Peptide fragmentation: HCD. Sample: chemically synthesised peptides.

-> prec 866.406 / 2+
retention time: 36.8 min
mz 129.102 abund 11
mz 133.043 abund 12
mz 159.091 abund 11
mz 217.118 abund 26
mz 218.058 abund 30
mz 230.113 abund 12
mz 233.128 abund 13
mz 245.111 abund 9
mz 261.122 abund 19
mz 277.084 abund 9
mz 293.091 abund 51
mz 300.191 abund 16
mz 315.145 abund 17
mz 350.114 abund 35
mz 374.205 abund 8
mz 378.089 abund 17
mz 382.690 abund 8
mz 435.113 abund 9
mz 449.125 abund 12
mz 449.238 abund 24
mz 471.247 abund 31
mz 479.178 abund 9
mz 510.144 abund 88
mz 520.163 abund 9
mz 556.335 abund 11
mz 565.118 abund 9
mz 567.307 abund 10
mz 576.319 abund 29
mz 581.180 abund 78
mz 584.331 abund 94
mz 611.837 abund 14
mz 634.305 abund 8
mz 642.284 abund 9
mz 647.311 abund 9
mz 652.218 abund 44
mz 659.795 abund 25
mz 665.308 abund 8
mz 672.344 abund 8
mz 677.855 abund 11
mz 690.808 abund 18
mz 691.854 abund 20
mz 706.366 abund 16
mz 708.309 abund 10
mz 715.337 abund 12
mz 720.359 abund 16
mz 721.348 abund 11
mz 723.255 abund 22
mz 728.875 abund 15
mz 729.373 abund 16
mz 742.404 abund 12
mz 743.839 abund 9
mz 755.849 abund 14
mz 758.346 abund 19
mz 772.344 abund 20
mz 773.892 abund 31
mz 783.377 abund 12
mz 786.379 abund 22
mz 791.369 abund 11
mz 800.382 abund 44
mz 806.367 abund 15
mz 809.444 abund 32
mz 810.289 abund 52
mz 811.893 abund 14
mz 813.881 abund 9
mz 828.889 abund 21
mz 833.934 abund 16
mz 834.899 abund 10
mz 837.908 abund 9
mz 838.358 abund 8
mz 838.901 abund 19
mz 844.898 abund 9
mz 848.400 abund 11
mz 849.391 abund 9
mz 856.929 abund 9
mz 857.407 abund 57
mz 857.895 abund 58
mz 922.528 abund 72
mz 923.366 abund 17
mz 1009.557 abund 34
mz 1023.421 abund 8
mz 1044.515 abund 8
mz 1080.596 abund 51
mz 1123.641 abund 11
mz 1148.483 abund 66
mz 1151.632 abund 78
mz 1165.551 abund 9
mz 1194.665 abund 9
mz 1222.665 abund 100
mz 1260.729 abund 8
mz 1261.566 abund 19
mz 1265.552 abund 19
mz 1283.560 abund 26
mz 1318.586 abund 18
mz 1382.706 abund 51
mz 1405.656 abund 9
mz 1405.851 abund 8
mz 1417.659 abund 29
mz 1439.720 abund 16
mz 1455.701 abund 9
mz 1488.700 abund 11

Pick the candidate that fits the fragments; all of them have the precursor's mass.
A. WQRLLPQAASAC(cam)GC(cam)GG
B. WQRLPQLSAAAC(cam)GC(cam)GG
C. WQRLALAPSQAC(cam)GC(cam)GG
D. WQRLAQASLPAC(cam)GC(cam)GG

B fits best. Matched fragment ions of the b and y series: 22 for A, 28 for B, 20 for C and 20 for D.

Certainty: 99%
Fragment matches: immonium C(cam) = 133.043, immonium W = 159.091, int. C(cam)G = 218.058, int. SAA = 230.113, y(3) = 293.091, b(2) = 315.145, y(4) = 350.114, int. C(cam)GC(cam) = 378.089, int. C(cam)GC(cam)G = 435.113, int. AC(cam)GC(cam) = 449.125, b(3) = 471.247, y(5) = 510.144, a(4) = 556.335, b(4)-NH3 = 567.307, b(10)++ = 576.319, y(6) = 581.180, b(4) = 584.331, b(11)++ = 611.837, y(7) = 652.218, b(12)++ = 691.854, b(13)++ = 720.359, y(8) = 723.255, b(14)-H2O++ = 791.369, b(14)++ = 800.382, b(6) = 809.444, y(9) = 810.289, b(15)++ = 828.889, parent-H2O++ = 857.407, parent-NH3++ = 857.895, b(7) = 922.528, y(10) = 923.366, b(8) = 1009.557, b(9) = 1080.596, a(10) = 1123.641, y(12) = 1148.483, b(10) = 1151.632, b(11) = 1222.665, y(13) = 1261.566, b(12) = 1382.706, y(14) = 1417.659, b(13) = 1439.720